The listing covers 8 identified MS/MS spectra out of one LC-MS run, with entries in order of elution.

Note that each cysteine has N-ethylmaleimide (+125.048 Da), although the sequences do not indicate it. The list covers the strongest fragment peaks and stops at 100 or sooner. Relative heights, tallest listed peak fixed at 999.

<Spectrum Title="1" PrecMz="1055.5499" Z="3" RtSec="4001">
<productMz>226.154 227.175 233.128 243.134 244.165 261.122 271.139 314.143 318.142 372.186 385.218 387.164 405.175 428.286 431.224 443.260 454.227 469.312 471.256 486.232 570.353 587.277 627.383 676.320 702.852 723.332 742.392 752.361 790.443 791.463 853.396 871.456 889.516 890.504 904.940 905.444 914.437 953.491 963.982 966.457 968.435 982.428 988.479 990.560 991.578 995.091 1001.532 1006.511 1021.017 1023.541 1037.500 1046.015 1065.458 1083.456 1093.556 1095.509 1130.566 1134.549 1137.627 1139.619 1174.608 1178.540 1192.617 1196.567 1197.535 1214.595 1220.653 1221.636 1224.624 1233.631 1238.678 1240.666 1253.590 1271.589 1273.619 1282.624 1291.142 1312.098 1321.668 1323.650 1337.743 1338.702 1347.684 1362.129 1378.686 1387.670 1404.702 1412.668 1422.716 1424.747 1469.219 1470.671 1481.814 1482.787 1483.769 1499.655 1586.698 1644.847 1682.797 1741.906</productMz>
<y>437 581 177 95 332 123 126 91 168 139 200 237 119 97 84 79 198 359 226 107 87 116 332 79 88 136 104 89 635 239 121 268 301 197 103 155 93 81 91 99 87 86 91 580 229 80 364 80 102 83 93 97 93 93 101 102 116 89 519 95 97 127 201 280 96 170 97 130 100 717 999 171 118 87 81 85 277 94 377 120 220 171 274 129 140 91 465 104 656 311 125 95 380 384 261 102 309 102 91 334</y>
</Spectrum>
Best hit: ILLDQGQTHSVETPYGSVTFTVYGTPKPK at M+1
Estimated confidence: 90%
Close rivals: none close
PTMs: none
Elemental formula: C144H223N35O45
Calculated mass: 3162.6237 Da
Explained intensity: 52%
Cleavages seen: 19 of 28
Neutral mass: 3163.628 Da (M+1 peak)
Marked peaks: 226.15 y2-H2O, 227.18 b2, 233.13 internal-PY-CO, 244.17 y2, 261.12 internal-PY, 314.14 internal-QGQ, 318.14 internal-PYG, 405.18 internal-PYGS, 469.31 y4, 570.35 y5, 627.38 y6, 702.85 b13-H2O 2+, 790.44 y7, 871.46 y16 2+, 889.52 y8, 904.94 b17-H2O 2+, 905.44 b17-NH3 2+, 990.56 y9, 1093.56 b10, 1137.63 y10, 1174.61 b11-H2O, 1192.62 b11, 1220.65 y11-H2O, 1221.64 y11-NH3, 1238.68 y11, 1282.62 y24-NH3 2+, 1291.14 y24 2+, 1321.67 b12, 1337.74 y12, 1387.67 b26-H2O 2+, 1404.70 b13-H2O, 1412.67 y26 2+, 1422.72 b13, 1469.22 y27 2+, 1481.81 y14, 1644.85 y15, 1741.91 y16

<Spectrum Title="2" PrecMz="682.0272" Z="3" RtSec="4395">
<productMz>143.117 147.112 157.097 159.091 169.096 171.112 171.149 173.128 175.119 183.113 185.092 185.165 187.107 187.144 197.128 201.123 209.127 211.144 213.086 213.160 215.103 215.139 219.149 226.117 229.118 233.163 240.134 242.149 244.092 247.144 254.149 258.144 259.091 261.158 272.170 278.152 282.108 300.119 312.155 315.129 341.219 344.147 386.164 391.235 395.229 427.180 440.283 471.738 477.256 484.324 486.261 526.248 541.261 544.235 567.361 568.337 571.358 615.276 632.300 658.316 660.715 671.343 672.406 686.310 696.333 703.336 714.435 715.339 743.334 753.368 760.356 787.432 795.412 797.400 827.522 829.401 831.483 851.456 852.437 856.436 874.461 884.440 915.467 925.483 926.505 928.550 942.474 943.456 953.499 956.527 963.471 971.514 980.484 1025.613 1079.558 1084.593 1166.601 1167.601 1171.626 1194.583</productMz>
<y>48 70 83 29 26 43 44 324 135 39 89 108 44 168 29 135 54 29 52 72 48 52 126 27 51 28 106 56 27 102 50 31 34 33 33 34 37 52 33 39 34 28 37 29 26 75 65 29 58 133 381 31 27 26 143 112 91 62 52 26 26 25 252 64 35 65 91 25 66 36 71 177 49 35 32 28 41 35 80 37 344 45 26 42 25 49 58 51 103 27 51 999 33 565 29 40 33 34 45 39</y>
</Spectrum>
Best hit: VFAENAAGLSLPSDTSPLVR
Estimated confidence: 99%
Close rivals: none close
PTMs: none
Elemental formula: C90H146N24O30
Calculated mass: 2043.0637 Da
Explained intensity: 61%
Cleavages seen: 13 of 19
Neutral mass: 2043.060 Da
Marked peaks: 143.12 internal-GL-CO, 157.10 internal-PS-CO, 171.11 internal-GL, 173.13 internal-LS-CO, 175.12 y1, 183.11 internal-LS-H2O, 185.09 internal-PS, 185.17 internal-LV-CO, 201.12 internal-LS, 211.14 internal-LP, 213.16 internal-LV, 219.15 a2, 240.13 internal-GLS-H2O, 242.15 internal-AGL, 244.09 internal-EN, 247.14 b2, 258.14 internal-GLS, 282.11 internal-PSD-H2O, 300.12 internal-PSD, 315.13 internal-AEN, 386.16 internal-AENA, 477.26 y9-H2O 2+, 484.32 y4, 486.26 y9 2+, 544.24 b5-NH3, 571.36 y5, 615.28 b6-NH3, 632.30 b6, 672.41 y6, 686.31 b7-NH3, 703.34 b7, 743.33 b8-NH3, 760.36 b8, 787.43 y7, 874.46 y8, 942.47 b10-H2O, 943.46 b10-NH3, 953.50 y9-H2O, 971.51 y9, 1084.59 y10, 1171.63 y11
Another precursor seems to contribute: VDIDVPDVDVQGPDWHLK/3 at m/z 683.00, with 147.11 y1, 215.10 b2, 795.41 y6, 852.44 y7, 1079.56 y9, 1194.58 y10

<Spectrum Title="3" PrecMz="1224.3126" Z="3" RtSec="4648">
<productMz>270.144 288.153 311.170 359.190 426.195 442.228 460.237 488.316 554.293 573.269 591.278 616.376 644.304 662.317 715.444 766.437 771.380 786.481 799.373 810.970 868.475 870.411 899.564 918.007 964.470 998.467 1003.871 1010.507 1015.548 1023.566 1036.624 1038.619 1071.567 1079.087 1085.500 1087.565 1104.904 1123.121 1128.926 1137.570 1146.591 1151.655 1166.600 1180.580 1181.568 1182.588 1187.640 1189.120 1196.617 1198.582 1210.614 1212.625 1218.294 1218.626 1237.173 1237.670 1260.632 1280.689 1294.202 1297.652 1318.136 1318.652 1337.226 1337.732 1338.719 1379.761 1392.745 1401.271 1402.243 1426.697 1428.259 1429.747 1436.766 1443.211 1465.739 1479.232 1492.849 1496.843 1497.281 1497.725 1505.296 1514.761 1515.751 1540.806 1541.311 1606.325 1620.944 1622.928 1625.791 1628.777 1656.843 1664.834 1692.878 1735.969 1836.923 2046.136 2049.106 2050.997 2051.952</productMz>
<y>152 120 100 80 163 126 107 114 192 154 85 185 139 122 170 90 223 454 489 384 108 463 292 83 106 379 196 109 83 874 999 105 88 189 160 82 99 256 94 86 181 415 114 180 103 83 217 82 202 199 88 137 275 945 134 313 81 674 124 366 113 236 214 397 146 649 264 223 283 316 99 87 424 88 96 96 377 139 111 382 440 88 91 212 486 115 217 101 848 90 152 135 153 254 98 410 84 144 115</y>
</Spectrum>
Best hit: SSLATMAHAQSLVEAQPNVDKLVEDHLAVQSLIR
Estimated confidence: 99%
Close rivals: none close
PTMs: none
Elemental formula: C158H264N46O52S
Calculated mass: 3669.9148 Da
Explained intensity: 82%
Cleavages seen: 27 of 33
Neutral mass: 3669.916 Da
Marked peaks: 270.14 b3-H2O, 288.15 b3, 311.17 internal-PNV, 359.19 b4, 426.20 internal-EAQP, 442.23 b5-H2O, 460.24 b5, 488.32 y4, 554.29 internal-PNVDK, 573.27 b6-H2O, 591.28 b6, 616.38 y5, 644.30 b7-H2O, 662.32 b7, 715.44 y6, 771.38 a8, 786.48 y7, 799.37 b8, 810.97 y14 2+, 868.48 y15 2+, 870.41 b9, 899.56 y8, 918.01 y16 2+, 998.47 b10, 1023.57 y18 2+, 1036.62 y9, 1079.09 y19-NH3 2+, 1085.50 b11, 1123.12 y20 2+, 1137.57 b22-H2O 2+, 1146.59 b22 2+, 1151.66 y10, 1180.58 b12-H2O, 1181.57 b12-NH3, 1187.64 y21 2+, 1198.58 b12, 1218.29 prec-H2O 3+, 1218.63 prec-NH3 3+, 1237.17 y22 2+, 1237.67 y22 2+ 13C, 1260.63 b24 2+, 1280.69 y11, 1297.65 b13, 1318.14 b25 2+, 1337.23 y24 2+, 1337.73 y24 2+ 13C, 1379.76 y12, 1392.75 y25-NH3 2+, 1401.27 y25 2+, 1426.70 b14, 1428.26 y26-NH3 2+, 1436.77 y26 2+, 1443.21 b27 2+, 1492.85 y13, 1497.73 b15, 1505.30 y27 2+, 1540.81 y28 2+, 1541.31 y28 2+ 13C, 1606.33 y29 2+, 1620.94 y14, 1625.79 b16, 1656.84 y30 2+, 1735.97 y15, 1836.92 b18, 2046.14 y18, 2051.00 b20

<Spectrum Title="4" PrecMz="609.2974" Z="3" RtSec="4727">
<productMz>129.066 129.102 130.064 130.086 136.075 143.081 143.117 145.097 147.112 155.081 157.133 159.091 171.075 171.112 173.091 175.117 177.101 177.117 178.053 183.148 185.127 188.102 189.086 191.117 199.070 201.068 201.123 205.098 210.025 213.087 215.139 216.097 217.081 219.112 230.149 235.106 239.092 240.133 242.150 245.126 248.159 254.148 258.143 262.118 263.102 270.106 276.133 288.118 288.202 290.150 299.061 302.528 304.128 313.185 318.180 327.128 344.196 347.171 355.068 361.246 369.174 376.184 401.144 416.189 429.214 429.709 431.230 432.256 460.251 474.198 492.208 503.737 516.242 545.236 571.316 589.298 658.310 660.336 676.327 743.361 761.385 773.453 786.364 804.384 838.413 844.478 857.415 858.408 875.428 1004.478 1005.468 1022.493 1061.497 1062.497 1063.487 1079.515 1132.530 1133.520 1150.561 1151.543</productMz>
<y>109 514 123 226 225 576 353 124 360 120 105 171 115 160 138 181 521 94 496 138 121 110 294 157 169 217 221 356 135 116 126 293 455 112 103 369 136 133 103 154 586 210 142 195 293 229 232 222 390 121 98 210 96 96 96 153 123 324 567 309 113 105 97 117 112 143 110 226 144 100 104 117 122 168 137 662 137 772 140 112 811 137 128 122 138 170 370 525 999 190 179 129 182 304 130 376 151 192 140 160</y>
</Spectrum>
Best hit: AAFGLSEAGFNTACLTK
Estimated confidence: 99%
Close rivals: none close
PTMs: only the fixed ones
Elemental formula: C81H124N20O26S
Calculated mass: 1824.8716 Da
Explained intensity: 67%
Cleavages seen: 14 of 16
Neutral mass: 1824.870 Da
Marked peaks: 129.07 internal-AG, 129.10 y1-H2O, 130.09 y1-NH3, 143.08 b2, 143.12 internal-GL-CO, 145.10 internal-TA-CO, 147.11 y1, 155.08 internal-TA-H2O, 171.11 internal-GL, 173.09 internal-TA, 177.10 internal-FG-CO, 188.10 internal-NT-CO, 189.09 internal-SE-CO, 191.12 internal-AF-CO, 199.07 internal-SE-H2O, 201.12 internal-LS, 205.10 internal-FG, 215.14 internal-LT, 216.10 internal-NT, 217.08 internal-SE, 219.11 internal-AF, 230.15 y2-H2O, 240.13 internal-GLS-H2O, 248.16 y2, 258.14 internal-GLS, 262.12 internal-FN, 270.11 internal-SEA-H2O, 276.13 internal-AFG, 288.12 internal-SEA, 290.15 b3, 318.18 internal-FGL, 347.17 b4, 361.25 y3, 429.21 y7-H2O 2+, 429.71 y7-NH3 2+, 432.26 a5, 460.25 b5, 589.30 y4, 658.31 b7-H2O, 660.34 y5, 676.33 b7, 761.39 y6, 804.38 b9, 857.42 y7-H2O, 858.41 y7-NH3, 875.43 y7, 1004.48 y8-H2O, 1005.47 y8-NH3, 1022.49 y8, 1061.50 y9-H2O, 1062.50 y9-NH3, 1079.52 y9, 1132.53 y10-H2O, 1133.52 y10-NH3, 1150.56 y10

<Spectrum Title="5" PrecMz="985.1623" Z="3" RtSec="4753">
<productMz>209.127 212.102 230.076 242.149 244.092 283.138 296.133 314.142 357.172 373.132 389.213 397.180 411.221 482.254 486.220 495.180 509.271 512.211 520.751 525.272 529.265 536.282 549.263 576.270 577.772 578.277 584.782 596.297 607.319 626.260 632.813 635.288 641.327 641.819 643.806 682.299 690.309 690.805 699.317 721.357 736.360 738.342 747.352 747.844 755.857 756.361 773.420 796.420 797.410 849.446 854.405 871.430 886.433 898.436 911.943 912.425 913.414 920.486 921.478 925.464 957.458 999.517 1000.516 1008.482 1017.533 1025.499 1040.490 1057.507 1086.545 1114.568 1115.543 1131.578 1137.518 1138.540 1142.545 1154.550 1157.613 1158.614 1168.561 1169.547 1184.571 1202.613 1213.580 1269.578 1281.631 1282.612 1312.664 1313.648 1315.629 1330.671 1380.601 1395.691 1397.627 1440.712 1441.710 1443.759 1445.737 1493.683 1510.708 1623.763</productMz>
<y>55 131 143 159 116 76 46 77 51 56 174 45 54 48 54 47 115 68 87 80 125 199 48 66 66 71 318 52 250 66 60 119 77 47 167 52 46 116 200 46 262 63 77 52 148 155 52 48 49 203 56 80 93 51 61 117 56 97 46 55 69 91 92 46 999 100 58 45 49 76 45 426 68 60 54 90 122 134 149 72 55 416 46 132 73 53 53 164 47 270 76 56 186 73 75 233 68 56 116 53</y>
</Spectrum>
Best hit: DNPNANKGTLEDQIIQANPALEAFGNAK
Estimated confidence: 99%
Close rivals: none close
PTMs: none
Elemental formula: C126H201N37O45
Calculated mass: 2952.4577 Da
Explained intensity: 64%
Cleavages seen: 17 of 27
Neutral mass: 2952.465 Da
Marked peaks: 212.10 internal-NP, 230.08 b2, 242.15 internal-QI, 244.09 internal-DQ, 283.14 internal-PNA, 373.13 internal-EDQ, 389.21 y4, 397.18 b8-H2O 2+, 411.22 internal-PALE, 486.22 internal-LEDQ, 495.18 b5-NH3, 509.27 y10 2+, 512.21 b5, 536.28 y5, 577.77 b11 2+, 578.28 b11 2+ 13C, 607.32 y6, 635.29 b12 2+, 690.31 b13-H2O 2+, 690.81 b13-NH3 2+, 699.32 b13 2+, 736.36 y7, 747.35 b14-NH3 2+, 755.86 b14 2+, 756.36 b14 2+ 13C, 849.45 y8, 911.94 b17 2+, 920.49 y9, 999.52 y10-H2O, 1000.52 y10-NH3, 1008.48 b10-NH3, 1017.53 y10, 1025.50 b10, 1131.58 y11, 1137.52 b11-NH3, 1154.55 b11, 1202.61 y12, 1269.58 b12, 1312.66 y13-H2O, 1313.65 y13-NH3, 1330.67 y13, 1380.60 b13-NH3, 1397.63 b13, 1443.76 y14, 1493.68 b14-NH3, 1510.71 b14

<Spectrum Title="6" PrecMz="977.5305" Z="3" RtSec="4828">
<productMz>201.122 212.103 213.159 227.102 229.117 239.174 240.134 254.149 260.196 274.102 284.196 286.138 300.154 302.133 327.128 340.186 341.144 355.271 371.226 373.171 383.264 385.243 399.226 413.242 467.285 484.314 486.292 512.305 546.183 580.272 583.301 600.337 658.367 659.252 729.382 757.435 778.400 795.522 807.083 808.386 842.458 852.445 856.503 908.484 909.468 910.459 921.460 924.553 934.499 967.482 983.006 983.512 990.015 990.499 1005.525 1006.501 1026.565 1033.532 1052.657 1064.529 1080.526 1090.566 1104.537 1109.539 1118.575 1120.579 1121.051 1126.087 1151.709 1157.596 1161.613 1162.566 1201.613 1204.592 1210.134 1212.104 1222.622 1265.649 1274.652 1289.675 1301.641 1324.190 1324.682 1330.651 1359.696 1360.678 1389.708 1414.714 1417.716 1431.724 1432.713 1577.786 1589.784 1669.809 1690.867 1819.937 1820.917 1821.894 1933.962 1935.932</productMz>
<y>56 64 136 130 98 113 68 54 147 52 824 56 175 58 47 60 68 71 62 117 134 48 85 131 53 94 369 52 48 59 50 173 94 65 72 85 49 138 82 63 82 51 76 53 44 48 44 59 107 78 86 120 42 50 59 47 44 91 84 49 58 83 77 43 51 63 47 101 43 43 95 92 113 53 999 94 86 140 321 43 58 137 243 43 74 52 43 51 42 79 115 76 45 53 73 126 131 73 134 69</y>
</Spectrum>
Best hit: GLLVEPAANSYLLAERDLYLENPEIK
Estimated confidence: 90%
Close rivals: none close
PTMs: none
Elemental formula: C133H212N32O42
Calculated mass: 2929.5437 Da
Explained intensity: 54%
Cleavages seen: 15 of 25
Neutral mass: 2929.570 Da
Marked peaks: 201.12 internal-VE-CO, 212.10 internal-NP, 213.16 internal-LV, 227.10 internal-EP, 229.12 internal-VE, 240.13 internal-PAA, 260.20 y2, 284.20 b3, 340.19 internal-PEI, 341.14 internal-ENP, 355.27 a4, 371.23 y3-H2O, 383.26 b4, 484.31 a5, 486.29 y4, 512.31 b5, 583.30 y5-NH3, 600.34 y5, 729.38 y6, 842.46 y7, 908.48 y15 2+, 934.50 b10-H2O, 990.02 y16 2+, 1005.53 y8, 1033.53 y17 2+, 1090.57 y18 2+, 1126.09 y19 2+, 1157.60 b21-NH3 2+, 1161.61 y20 2+, 1201.61 y21-NH3 2+, 1210.13 y21 2+, 1265.65 y22-H2O 2+, 1274.65 y22 2+, 1324.19 y23 2+, 1324.68 y23 2+ 13C

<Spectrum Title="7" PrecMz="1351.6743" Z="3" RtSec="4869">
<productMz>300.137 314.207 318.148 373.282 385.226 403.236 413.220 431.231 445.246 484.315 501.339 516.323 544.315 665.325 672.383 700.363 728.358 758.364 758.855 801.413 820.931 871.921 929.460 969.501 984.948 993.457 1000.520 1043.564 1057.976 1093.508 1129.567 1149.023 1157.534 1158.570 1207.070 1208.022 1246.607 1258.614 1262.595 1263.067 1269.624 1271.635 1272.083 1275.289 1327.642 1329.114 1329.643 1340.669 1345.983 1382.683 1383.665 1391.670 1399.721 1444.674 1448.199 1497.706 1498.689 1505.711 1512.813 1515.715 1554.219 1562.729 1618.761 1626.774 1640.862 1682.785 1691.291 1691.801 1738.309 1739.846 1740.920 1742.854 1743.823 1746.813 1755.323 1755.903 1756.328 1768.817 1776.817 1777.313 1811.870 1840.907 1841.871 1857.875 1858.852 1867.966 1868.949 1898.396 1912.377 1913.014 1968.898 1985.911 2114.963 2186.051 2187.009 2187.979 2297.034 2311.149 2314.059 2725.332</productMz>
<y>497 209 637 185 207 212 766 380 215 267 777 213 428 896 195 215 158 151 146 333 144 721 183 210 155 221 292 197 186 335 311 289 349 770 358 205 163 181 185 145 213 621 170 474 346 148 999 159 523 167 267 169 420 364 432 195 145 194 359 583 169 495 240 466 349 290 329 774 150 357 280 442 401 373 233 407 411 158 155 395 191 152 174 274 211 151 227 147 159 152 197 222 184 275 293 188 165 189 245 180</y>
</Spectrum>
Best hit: MVSLLQEKNDLQLQVQAEQDNLADAEERCDQLIK
Estimated confidence: 99%
Close rivals: none close
PTMs: only the fixed ones
Elemental formula: C170H282N48O62S2
Calculated mass: 4051.9831 Da
Explained intensity: 74%
Cleavages seen: 26 of 33
Neutral mass: 4052.001 Da
Marked peaks: 300.14 b3-H2O, 314.21 internal-SLL, 318.15 b3, 373.28 y3, 403.24 a4, 413.22 b4-H2O, 431.23 b4, 484.32 y4-NH3, 501.34 y4, 516.32 a5, 544.32 b5, 665.33 y10 2+, 672.38 b6, 700.36 b12 2+, 758.36 y12 2+, 801.41 b7, 820.93 b14 2+, 871.92 y14 2+, 984.95 y16-NH3 2+, 993.46 y16 2+, 1000.52 y7, 1043.56 b9, 1057.98 y17 2+, 1093.51 y18 2+, 1129.57 y8, 1149.02 y19-NH3 2+, 1157.53 y19 2+, 1158.57 b10, 1207.07 y20 2+, 1258.61 y9, 1262.60 y21-NH3 2+, 1269.62 b22 2+, 1327.64 y22 2+, 1329.64 y10, 1345.98 prec-NH3 3+, 1382.68 b12-NH3, 1391.67 y23 2+, 1399.72 b12, 1444.67 y11, 1448.20 y24 2+, 1497.71 y12-H2O, 1498.69 y12-NH3, 1505.71 y25 2+, 1512.81 b13, 1515.72 y12, 1554.22 y26-NH3 2+, 1562.73 y26 2+, 1626.77 y27 2+, 1640.86 b14, 1682.79 y28-NH3 2+, 1691.29 y28 2+, 1691.80 y28 2+ 13C, 1742.85 y14, 1746.81 y29-NH3 2+, 1755.32 y29 2+, 1776.82 b30 2+, 1777.31 b30 2+ 13C, 1811.87 y30 2+, 1857.88 y15, 1867.97 b16, 1968.90 y16-NH3, 1985.91 y16, 2114.96 y17, 2297.03 y19-NH3, 2311.15 b20, 2314.06 y19

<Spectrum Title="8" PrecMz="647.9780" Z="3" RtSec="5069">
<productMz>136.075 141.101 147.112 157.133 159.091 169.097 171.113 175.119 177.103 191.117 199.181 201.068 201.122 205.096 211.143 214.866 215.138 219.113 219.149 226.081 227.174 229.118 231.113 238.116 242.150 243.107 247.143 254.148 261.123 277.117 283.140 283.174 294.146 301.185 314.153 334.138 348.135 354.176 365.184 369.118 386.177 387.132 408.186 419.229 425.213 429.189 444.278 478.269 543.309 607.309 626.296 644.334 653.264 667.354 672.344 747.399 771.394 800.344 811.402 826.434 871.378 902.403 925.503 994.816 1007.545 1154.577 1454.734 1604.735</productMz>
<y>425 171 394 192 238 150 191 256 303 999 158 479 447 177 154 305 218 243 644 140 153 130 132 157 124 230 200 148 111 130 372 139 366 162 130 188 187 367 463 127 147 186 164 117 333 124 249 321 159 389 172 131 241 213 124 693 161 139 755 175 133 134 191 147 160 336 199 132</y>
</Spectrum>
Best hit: AFPANAACFLGFEIAM(ox)K
Estimated confidence: 95%
Close rivals: none close
PTMs: oxidation on M16
Elemental formula: C90H132N20O24S2
Calculated mass: 1940.9165 Da
Explained intensity: 40%
Cleavages seen: 8 of 16
Neutral mass: 1940.912 Da
Marked peaks: 147.11 y1, 191.12 a2, 219.11 b2, 277.12 y2-NH3, 283.14 internal-PAN, 294.15 y2, 301.19 y3-CH4SO, 334.14 internal-GFE, 354.18 internal-PANA, 365.18 y3, 425.21 internal-PANAA, 478.27 y4, 543.31 y5-CH4SO, 607.31 y5, 626.30 b7-NH3, 747.40 y7-CH4SO, 811.40 y7, 871.38 b8

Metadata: organism=Rattus norvegicus. Conditions of this sample: material: cardiac mitochondria; treatment: ex vivo ischemia-reperfusion; medium: hyperglycemic Krebs-Henseleit buffer. Enzymatic digestion was performed using trypsin. Instrument: Q Exactive HF.